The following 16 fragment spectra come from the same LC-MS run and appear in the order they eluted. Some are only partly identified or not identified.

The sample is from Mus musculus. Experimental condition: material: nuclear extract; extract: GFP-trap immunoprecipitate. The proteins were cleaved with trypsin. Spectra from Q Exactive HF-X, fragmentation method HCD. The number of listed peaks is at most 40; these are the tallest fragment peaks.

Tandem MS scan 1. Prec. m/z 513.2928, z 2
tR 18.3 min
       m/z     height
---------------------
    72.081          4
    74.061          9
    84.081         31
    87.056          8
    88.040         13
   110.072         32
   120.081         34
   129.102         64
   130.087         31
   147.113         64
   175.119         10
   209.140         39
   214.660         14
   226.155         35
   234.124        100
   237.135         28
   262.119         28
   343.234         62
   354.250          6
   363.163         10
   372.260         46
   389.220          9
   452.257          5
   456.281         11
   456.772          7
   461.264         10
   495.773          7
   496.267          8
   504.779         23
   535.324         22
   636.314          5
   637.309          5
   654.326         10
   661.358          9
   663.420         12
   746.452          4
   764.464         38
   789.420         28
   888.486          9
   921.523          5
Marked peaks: {"147.11": "y(1)", "372.26": "y(3)", "535.32": "y(4)", "663.42": "y(5)", "764.46": "y(6)", "262.12": "b(2)", "363.16": "b(3)", "654.33": "b(5)", "129.10": "y(1)-H2O", "130.09": "y(1)-NH3", "354.25": "y(3)-H2O", "746.45": "y(6)-H2O", "636.31": "b(5)-H2O", "87.06": "a(1)", "234.12": "a(2)", "504.78": "precursor-NH3++", "226.16": "int(PK)", "389.22": "int(KYP)", "74.06": "imm T", "84.08": "imm K-NH3", "120.08": "imm F"}
Call: NFTKYPKK - confident
Formula: C49H76N12O12
Mass error: +0.5 ppm
Share of listed intensity explained: 66%
Backbone bonds with an ion: 5 of 7
Taxon: Mus musculus
Residues whose order the peaks leave open: N1-F2, P6-K7

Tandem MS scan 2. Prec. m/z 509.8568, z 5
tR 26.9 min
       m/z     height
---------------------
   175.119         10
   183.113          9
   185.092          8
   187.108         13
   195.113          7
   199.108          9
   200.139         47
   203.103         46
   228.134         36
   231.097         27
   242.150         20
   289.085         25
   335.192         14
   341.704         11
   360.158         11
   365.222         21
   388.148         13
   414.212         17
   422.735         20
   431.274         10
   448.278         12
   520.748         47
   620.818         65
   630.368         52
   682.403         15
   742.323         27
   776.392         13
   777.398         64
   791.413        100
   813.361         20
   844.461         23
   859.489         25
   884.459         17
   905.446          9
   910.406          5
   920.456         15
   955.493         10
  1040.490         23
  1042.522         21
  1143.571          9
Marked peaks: {"682.40": "y(5)", "341.70": "y(5)++", "884.46": "y(7)", "955.49": "y(8)", "1042.52": "y(9)", "1143.57": "y(10)", "620.82": "y(11)++", "414.21": "y(11)+++", "228.13": "b(2)", "1040.49": "b(10)", "520.75": "b(10)++", "200.14": "a(2)"}
Call: NLAPHHASPDPPAPTSASDLHREK - probable
Formula: C109H169N35O36
Mass error: +0.3 ppm
Share of listed intensity explained: 34%
Backbone bonds with an ion: 8 of 23
Taxon: Mus musculus
Residues whose order the peaks leave open: N1-L2, A3-D10, P11-A13, S18-D19, L20-K24

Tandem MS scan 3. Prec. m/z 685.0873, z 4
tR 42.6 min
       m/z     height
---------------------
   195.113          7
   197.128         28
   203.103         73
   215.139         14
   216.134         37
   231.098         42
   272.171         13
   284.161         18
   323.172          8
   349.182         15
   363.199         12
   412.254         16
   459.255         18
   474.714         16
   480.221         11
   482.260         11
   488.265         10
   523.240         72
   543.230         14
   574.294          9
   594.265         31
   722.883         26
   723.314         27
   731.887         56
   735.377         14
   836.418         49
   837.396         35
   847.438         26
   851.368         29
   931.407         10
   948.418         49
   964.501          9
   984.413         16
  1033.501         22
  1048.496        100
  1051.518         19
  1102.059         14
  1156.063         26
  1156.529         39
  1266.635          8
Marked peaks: {"349.18": "y(3)", "480.22": "y(4)", "594.27": "y(5)", "723.31": "y(6)", "851.37": "y(7)", "948.42": "y(8)", "474.71": "y(8)++", "523.24": "y(9)++", "1048.50": "y(18)++", "1156.06": "y(20)++", "836.42": "y(22)+++", "231.10": "b(2)", "203.10": "a(2)", "195.11": "int(PP)", "197.13": "int(PV)", "216.13": "int(SK)", "284.16": "int(PVS)", "323.17": "int(PPQ)", "412.25": "int(PVSK)"}
Call: TEPVSKPSSYRYPLSPPQENMSSR - probable
Formula: C118H185N33O40S
Mass error: +0.9 ppm
Share of listed intensity explained: 62%
Backbone bonds with an ion: 10 of 23
Taxon: Mus musculus
Residues whose order the peaks leave open: T1-E2, P3-V4, S5-K6, P7-S15, S22-R24

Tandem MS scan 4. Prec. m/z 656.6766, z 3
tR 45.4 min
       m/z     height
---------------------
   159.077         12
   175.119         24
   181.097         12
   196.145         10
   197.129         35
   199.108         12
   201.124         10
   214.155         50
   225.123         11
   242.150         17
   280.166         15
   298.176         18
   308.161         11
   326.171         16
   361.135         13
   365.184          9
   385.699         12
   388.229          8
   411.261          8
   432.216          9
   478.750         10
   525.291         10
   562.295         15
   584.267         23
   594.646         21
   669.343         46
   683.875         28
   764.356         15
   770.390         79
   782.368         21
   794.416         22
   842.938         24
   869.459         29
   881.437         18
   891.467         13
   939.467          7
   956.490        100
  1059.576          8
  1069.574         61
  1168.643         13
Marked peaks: {"175.12": "y(1)", "388.23": "y(3)", "525.29": "y(4)", "669.34": "y(6)", "770.39": "y(7)", "385.70": "y(7)++", "869.46": "y(8)", "956.49": "y(9)", "478.75": "y(9)++", "1069.57": "y(10)", "1168.64": "y(11)", "683.88": "y(13)++", "242.15": "b(2)", "939.47": "y(9)-NH3", "225.12": "b(2)-NH3", "326.17": "b(3)-NH3", "584.27": "b(6)-H2O", "782.37": "b(8)-H2O", "881.44": "b(9)-H2O", "214.16": "a(2)", "159.08": "int(TG)", "181.10": "int(PT-H2O)", "199.11": "int(PT)", "201.12": "int(TV)", "280.17": "int(PTV-H2O)", "298.18": "int(PTV)", "361.14": "int(TGSD)", "411.26": "int(PTVI)"}
Call: QLTGSDPTVISVTGSHVNR - confident
Formula: C82H138N26O30
Mass error: +0.4 ppm
Share of listed intensity explained: 78%
Backbone bonds with an ion: 11 of 18
Taxon: Mus musculus
Residues whose order the peaks leave open: Q1-L2, T3-D6, P7-T8, G14-S15, V17-N18

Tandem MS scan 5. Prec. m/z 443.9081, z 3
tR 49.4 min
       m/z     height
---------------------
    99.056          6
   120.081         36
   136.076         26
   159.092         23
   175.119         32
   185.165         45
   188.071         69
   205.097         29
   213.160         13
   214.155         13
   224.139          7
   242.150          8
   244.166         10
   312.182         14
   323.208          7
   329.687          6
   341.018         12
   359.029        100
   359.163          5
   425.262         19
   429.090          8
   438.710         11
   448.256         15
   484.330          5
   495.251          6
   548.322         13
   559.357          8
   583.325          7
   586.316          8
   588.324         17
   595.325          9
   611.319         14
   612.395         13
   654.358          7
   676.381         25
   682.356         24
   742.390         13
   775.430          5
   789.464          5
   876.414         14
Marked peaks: {"175.12": "y(1)", "425.26": "y(3)", "588.32": "y(4)", "876.41": "y(7)", "438.71": "y(7)++", "495.25": "y(8)++", "242.15": "b(2)", "742.39": "b(7)", "224.14": "b(2)-H2O", "323.21": "b(3)-H2O", "214.16": "a(2)", "136.08": "imm Y"}
Call: QIVLGCQYLHR - confident
Formula: C59H96N18O15S
Mass error: +0.1 ppm
Share of listed intensity explained: 24%
Backbone bonds with an ion: 6 of 10
Taxon: Mus musculus
Residues whose order the peaks leave open: Q1-I2, G5-Q7, L9-H10

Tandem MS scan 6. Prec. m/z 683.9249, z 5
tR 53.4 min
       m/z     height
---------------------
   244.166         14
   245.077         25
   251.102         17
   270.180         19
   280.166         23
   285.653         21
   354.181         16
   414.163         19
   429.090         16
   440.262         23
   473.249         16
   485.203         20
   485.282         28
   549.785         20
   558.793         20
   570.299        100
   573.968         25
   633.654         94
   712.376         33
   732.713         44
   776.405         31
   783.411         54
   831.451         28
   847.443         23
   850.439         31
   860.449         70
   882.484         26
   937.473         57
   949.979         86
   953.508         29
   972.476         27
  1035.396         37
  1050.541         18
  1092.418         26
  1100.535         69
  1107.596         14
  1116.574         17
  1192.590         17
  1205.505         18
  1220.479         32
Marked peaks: {"473.25": "y(4)", "570.30": "y(5)", "285.65": "y(5)++", "354.18": "y(6)++", "949.98": "y(17)++", "633.65": "y(17)+++", "732.71": "y(20)+++", "245.08": "b(2)", "1035.40": "b(8)", "1092.42": "b(9)", "1220.48": "b(10)"}
Call: DEYVHDFEGQPSLPTEGHSIQTIQHPPSNR - probable
Formula: C148H219N43O51
Mass error: +0.5 ppm
Share of listed intensity explained: 38%
Backbone bonds with an ion: 8 of 29
Taxon: Mus musculus
Residues whose order the peaks leave open: D1-E2, Y3-E8, P11-L13, P14-Q24, P27-R30

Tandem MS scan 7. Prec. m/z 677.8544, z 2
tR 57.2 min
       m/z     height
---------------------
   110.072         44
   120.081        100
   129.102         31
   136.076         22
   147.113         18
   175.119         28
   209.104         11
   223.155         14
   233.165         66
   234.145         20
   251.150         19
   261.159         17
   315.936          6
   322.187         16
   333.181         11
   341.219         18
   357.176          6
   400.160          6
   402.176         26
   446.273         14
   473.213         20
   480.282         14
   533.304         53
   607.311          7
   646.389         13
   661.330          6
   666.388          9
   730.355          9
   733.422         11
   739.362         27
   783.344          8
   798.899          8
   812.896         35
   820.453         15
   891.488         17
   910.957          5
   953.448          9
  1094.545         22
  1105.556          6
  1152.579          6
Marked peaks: {"147.11": "y(1)", "234.15": "y(2)", "480.28": "y(4)", "666.39": "y(6)", "1094.55": "y(10)", "261.16": "b(2)", "129.10": "y(1)-H2O", "233.17": "a(2)", "120.08": "imm F"}
Call: FLGDQQSVFVSK - probable
Formula: C62H95N15O19
Mass error: +1.0 ppm
Share of listed intensity explained: 37%
Backbone bonds with an ion: 5 of 11
Taxon: Mus musculus
Residues whose order the peaks leave open: F1-L2, G3-Q6, S7-V8, F9-V10
Looks chimeric with: TYHAPAQQLTHTQFPVASSISLASR, charge 4, m/z 678.60; its peaks: y(1) 175.12, b(3) 402.18, y(4) 446.27, b(4) 473.21, y(5) 533.30, y(6) 646.39, y(7) 733.42, y(8) 820.45, y(9) 891.49

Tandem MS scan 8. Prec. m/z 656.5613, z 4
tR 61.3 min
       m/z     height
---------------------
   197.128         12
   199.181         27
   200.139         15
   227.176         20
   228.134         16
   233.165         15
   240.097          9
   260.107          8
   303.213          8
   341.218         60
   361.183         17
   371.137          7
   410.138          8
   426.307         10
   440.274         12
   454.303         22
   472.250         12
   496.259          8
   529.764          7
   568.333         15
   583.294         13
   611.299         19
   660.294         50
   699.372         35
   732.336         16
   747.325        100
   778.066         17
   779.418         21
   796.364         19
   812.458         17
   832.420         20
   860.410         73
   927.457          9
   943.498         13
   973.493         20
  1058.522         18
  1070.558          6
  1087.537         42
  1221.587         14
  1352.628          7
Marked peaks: {"303.21": "y(2)", "440.27": "y(3)", "568.33": "y(4)", "699.37": "y(5)", "812.46": "y(6)", "943.50": "y(7)", "472.25": "y(7)++", "1058.52": "y(8)", "529.76": "y(8)++", "1221.59": "y(9)", "611.30": "y(9)++", "1352.63": "y(10)", "732.34": "y(11)-NH3++", "796.36": "y(12)-NH3++", "410.14": "int(MYD)"}
Call: QLKEQQEMQQMYDMIMQHKR - probable
Formula: C109H179N33O34S4
Mass error: -0.5 ppm
Share of listed intensity explained: 26%
Backbone bonds with an ion: 9 of 19
Taxon: Mus musculus
Residues whose order the peaks leave open: Q1-Q10, K19-R20
Looks chimeric with: ILNLLSPSDGER, charge 2, m/z 657.36; its peaks: b(2) 227.18, b(3) 341.22, y(3) 361.18, b(4) 454.30, y(6) 660.29, y(7) 747.33, y(8) 860.41, y(9) 973.49, y(10) 1087.54

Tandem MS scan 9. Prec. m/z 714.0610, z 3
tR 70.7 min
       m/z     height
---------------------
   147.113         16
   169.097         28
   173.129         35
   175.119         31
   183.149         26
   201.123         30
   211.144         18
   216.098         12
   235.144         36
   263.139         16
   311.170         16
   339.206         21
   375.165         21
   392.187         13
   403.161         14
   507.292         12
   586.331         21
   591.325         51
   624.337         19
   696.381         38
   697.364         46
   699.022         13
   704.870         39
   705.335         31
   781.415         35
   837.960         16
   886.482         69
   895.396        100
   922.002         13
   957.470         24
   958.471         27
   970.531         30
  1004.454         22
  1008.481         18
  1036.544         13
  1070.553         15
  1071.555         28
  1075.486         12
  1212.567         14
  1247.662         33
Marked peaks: {"147.11": "y(1)", "1247.66": "y(10)", "624.34": "y(10)++", "781.42": "y(13)++", "837.96": "y(14)++", "886.48": "y(15)++", "922.00": "y(16)++", "970.53": "y(17)++", "201.12": "b(2)", "173.13": "a(2)", "507.29": "int(PAPLQ)"}
Call: VTPAPLQSVPEDRILETFK - probable
Formula: C97H158N24O30
Mass error: +1.7 ppm
Share of listed intensity explained: 29%
Backbone bonds with an ion: 7 of 18
Taxon: Mus musculus
Residues whose order the peaks leave open: V1-T2, Q7-V9, P10-F18

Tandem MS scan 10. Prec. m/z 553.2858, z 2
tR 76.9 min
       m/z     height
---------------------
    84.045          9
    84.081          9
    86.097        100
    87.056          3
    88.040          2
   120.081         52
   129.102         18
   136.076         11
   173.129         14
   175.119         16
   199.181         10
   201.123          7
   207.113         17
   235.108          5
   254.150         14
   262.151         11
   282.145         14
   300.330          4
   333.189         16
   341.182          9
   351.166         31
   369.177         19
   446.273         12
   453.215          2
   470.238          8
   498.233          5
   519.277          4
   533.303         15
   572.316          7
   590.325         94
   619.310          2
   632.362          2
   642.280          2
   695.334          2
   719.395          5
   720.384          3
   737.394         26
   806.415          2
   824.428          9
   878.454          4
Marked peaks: {"175.12": "y(1)", "262.15": "y(2)", "333.19": "y(3)", "446.27": "y(4)", "533.30": "y(5)", "590.33": "y(6)", "737.39": "y(7)", "824.43": "y(8)", "282.15": "b(3)", "369.18": "b(4)", "572.32": "y(6)-H2O", "806.42": "y(8)-H2O", "351.17": "b(4)-H2O", "498.23": "b(5)-H2O", "84.05": "a(1)", "254.15": "a(3)", "341.18": "a(4)", "173.13": "int(LS-CO)", "201.12": "int(LS)", "207.11": "int(SF-CO)", "235.11": "int(SF)", "86.10": "imm L/I", "120.08": "imm F"}
Call: [Gln->pyro-Glu]-QGLSFGSLASR - confident
Formula: C48H76N14O16
Mass error: +0.6 ppm
Share of listed intensity explained: 85%
Backbone bonds with an ion: 8 of 10
Taxon: Mus musculus
Residues whose order the peaks leave open: Q1-L3

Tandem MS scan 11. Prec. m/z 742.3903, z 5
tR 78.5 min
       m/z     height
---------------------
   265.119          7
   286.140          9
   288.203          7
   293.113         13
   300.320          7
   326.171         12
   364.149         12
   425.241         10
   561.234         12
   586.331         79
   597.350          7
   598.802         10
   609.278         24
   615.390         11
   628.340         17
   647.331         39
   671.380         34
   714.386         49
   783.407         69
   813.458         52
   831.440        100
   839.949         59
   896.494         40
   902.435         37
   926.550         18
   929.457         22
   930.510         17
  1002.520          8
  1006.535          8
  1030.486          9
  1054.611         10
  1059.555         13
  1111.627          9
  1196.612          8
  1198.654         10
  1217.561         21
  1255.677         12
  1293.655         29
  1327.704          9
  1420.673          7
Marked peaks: {"1059.56": "y(10)", "1196.61": "y(11)", "598.80": "y(11)++", "1293.66": "y(12)", "647.33": "y(12)++", "902.44": "y(16)++", "597.35": "b(10)++", "783.41": "b(13)++", "839.95": "b(14)++", "896.49": "b(15)++", "831.44": "b(14)-NH3++", "265.12": "int(YE-CO)", "293.11": "int(YE)", "364.15": "int(YEA)"}
Call: QSRPYLLVHVDQELLIYEAFPHDSQLGQGNLK - probable
Formula: C168H259N45O50
Mass error: +1.2 ppm
Share of listed intensity explained: 48%
Backbone bonds with an ion: 8 of 31
Taxon: Mus musculus
Residues whose order the peaks leave open: Q1-V10, D11-E13, Y17-F20, D23-K32

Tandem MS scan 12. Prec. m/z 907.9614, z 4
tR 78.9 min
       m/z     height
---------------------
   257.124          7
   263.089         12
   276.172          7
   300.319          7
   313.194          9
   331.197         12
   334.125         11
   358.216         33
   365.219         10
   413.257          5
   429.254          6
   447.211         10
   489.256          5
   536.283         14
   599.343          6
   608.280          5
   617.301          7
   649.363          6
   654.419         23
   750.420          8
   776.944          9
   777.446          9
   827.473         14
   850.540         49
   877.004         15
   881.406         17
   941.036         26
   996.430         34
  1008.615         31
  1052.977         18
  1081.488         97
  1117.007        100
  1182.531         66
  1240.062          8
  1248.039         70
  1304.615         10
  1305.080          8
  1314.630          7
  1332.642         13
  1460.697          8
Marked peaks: {"776.94": "y(13)++", "827.47": "y(14)++", "877.00": "y(15)++", "941.04": "y(16)++", "777.45": "y(13)++ M+1"}
Call: GSASESPSASVAEATTTDVQVTPTALLQLDREQIR - possible
Looks chimeric with: AEMDLKELSESVQQQSAPVPLISPK, charge 3, m/z 908.81; its peaks: y(3) 331.20, y(6) 654.42, y(8) 850.54, y(10) 1008.62, b(12) 1332.64, b(13) 1460.70

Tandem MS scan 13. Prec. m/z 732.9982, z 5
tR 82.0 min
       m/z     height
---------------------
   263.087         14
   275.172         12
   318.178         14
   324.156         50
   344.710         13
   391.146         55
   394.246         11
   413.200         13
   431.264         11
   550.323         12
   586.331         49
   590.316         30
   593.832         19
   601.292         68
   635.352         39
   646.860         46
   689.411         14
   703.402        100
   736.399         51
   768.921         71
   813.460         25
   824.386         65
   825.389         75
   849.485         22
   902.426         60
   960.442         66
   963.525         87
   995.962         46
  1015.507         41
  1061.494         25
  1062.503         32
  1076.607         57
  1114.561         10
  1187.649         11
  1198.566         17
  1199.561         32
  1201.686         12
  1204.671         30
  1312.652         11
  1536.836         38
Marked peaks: {"275.17": "y(2)", "601.29": "y(5)", "902.43": "y(8)", "1015.51": "y(9)", "590.32": "b(10)++", "646.86": "b(11)++", "703.40": "b(12)++", "1536.84": "b(13)", "768.92": "b(13)++", "324.16": "int(PPE)", "550.32": "int(PEPII)"}
Call: FSEIPQRLHALLMPPEPIIINHVISVDPNDQK - probable
Formula: C166H266N44O47S
Mass error: +1.3 ppm
Share of listed intensity explained: 36%
Backbone bonds with an ion: 8 of 31
Taxon: Mus musculus
Residues whose order the peaks leave open: F1-A10, P14-V23, S25-D27, P28-D30, Q31-K32

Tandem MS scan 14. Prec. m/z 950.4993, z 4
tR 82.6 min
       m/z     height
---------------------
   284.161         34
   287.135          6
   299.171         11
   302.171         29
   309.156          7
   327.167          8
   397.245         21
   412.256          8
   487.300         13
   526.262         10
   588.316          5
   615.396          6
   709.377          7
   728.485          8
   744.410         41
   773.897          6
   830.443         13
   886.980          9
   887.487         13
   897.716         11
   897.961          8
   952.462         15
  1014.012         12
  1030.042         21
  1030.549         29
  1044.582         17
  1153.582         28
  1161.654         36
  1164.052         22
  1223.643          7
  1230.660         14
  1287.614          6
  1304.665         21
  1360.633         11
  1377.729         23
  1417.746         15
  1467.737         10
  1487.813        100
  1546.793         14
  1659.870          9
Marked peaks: {"487.30": "y(4)", "615.40": "y(5)", "728.49": "y(6)", "1044.58": "y(9)", "588.32": "y(10)++", "1304.67": "y(11)", "1417.75": "y(12)", "709.38": "y(12)++", "1546.79": "y(13)", "773.90": "y(13)++", "1659.87": "y(14)", "830.44": "y(14)++", "886.98": "y(15)++", "1030.04": "y(18)++", "1153.58": "y(31)+++", "1014.01": "b(19)++", "287.14": "int(SQA)", "526.26": "int(PNGEK)", "887.49": "y(15)++ M+1", "1030.55": "y(18)++ M+1"}
Call: IVKPNGEKPDEFESGISQALLELEMNSDLKAQLR - probable
Formula: C165H272N44O56S
Mass error: +4.5 ppm
Share of listed intensity explained: 38%
Backbone bonds with an ion: 12 of 33
Taxon: Mus musculus
Residues whose order the peaks leave open: I1-K3, P4-I16, S17-A19, N26-D28, A31-R34

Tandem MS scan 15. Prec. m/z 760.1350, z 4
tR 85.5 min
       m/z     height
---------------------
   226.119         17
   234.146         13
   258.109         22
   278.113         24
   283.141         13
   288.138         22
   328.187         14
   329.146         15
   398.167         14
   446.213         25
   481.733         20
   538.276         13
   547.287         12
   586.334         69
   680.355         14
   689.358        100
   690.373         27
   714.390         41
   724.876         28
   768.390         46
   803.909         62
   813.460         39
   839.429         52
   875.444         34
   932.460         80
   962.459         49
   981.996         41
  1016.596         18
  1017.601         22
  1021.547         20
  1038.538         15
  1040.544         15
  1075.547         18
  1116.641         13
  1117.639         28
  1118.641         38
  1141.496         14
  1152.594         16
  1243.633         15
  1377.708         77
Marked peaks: {"234.15": "y(2)", "1021.55": "y(9)", "1152.59": "y(10)", "1377.71": "y(12)", "689.36": "y(12)++", "724.88": "y(13)++", "768.39": "y(14)++", "803.91": "y(15)++", "839.43": "y(16)++", "932.46": "y(18)++", "982.00": "y(19)++", "1038.54": "y(20)++", "278.11": "b(2)", "962.46": "b(10)", "1075.55": "b(11)", "680.36": "y(12)-H2O++", "226.12": "int(PQ)", "258.11": "int(AAD)", "328.19": "int(LVD)", "329.15": "int(AADA)"}
Call: YNTAADALAALVDAAASAPQMDVSKTKESK - probable
Formula: C129H213N35O47S
Mass error: +1.2 ppm
Share of listed intensity explained: 60%
Backbone bonds with an ion: 12 of 29
Taxon: Mus musculus
Residues whose order the peaks leave open: Y1-N2, T3-A10, D13-A14, P19-Q20, D22-E28, S29-K30

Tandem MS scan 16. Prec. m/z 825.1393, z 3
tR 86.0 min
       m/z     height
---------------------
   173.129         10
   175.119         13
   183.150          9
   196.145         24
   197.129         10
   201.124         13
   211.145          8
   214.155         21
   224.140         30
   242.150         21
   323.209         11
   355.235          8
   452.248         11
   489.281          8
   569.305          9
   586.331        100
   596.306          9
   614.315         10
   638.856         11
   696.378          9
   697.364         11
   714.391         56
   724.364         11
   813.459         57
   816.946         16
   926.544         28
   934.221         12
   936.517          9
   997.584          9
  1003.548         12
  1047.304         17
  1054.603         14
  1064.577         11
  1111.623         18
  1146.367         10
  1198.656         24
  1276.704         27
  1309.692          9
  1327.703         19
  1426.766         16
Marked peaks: {"1276.70": "y(11)", "638.86": "y(11)++", "1003.55": "y(18)++", "242.15": "b(2)", "355.24": "b(3)", "224.14": "b(2)-H2O", "214.16": "a(2)"}
Call: QIIISEIISSLPSIVNDKYGRK - possible